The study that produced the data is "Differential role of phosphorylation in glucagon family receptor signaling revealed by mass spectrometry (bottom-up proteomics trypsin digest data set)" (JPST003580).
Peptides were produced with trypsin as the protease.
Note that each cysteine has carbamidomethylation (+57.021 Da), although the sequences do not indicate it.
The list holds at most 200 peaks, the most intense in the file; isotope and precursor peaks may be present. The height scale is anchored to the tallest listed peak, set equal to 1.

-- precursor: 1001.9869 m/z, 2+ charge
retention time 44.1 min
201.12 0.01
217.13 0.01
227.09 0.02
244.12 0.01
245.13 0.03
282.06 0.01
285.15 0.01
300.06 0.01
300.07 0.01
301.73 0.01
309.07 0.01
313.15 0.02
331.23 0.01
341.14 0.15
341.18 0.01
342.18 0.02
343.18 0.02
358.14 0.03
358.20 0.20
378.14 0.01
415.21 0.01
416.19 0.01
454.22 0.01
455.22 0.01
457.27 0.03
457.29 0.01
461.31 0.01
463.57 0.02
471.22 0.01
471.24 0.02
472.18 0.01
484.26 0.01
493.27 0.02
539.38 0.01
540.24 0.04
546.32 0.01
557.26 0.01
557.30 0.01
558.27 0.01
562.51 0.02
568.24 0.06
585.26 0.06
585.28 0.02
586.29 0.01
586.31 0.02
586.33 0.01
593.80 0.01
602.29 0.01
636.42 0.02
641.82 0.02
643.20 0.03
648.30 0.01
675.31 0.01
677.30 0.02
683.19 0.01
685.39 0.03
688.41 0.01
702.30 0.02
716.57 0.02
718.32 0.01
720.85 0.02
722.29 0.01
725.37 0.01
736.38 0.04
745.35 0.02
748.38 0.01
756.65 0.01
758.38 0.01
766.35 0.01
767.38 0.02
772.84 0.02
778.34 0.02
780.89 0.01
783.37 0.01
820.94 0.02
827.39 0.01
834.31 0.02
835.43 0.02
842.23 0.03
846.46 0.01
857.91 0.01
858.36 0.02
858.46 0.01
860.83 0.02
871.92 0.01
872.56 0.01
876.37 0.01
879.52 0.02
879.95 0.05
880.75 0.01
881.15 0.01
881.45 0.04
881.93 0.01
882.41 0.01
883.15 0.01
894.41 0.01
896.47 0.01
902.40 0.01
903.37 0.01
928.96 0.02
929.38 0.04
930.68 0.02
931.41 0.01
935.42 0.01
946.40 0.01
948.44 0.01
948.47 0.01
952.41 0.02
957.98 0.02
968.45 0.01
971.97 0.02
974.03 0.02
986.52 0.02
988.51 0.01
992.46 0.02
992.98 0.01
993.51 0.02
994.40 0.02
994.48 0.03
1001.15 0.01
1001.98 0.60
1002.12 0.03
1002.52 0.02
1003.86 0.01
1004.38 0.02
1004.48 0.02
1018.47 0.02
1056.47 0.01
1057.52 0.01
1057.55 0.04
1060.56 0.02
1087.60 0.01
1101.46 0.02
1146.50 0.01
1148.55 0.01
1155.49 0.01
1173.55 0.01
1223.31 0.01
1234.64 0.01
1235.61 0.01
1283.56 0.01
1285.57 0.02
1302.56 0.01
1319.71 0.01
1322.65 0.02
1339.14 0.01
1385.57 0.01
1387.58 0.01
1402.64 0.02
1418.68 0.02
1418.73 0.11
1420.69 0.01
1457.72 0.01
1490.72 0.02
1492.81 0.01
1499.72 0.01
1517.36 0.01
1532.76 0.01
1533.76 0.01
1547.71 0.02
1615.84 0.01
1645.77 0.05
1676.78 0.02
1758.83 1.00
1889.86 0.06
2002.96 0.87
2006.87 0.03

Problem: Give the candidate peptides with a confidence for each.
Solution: LMPENPTYAETAVEVPNK
Chance of being right: 99%

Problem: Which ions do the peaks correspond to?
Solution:
a2	217.13
y2-17	244.12
b2	245.13
int(PEN)	341.14
y3-17	341.18
b3	342.18
int(MPE)	358.14
y3	358.20
y4	457.27
b4	471.22
int(MPEN)	472.18
b5-17	568.24
b5	585.28
y5	586.31
y11-17(2+)	602.29
y6	685.39
int(PENPTY)	702.30
y14-17(2+)	758.38
b7-17	766.35
b7	783.37
y9	986.52
precursor-18(2+)	992.98
precursor(2+)	1001.98
y10	1057.55
b10	1146.50
y13	1418.73
y14	1532.76
y14 M+1	1533.76
b15	1645.77
y16	1758.83
y17	1889.86
precursor	2002.96

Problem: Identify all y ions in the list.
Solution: y3, y4, y5, y6, y9, y10, y13, y14, y16 and y17.

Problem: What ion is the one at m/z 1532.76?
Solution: Peak at m/z 1532.76, assigned y14: the last 14 residues (NPTYAETAVEVPNK), charge 1+.

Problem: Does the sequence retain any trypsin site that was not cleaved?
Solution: The peptide contains none.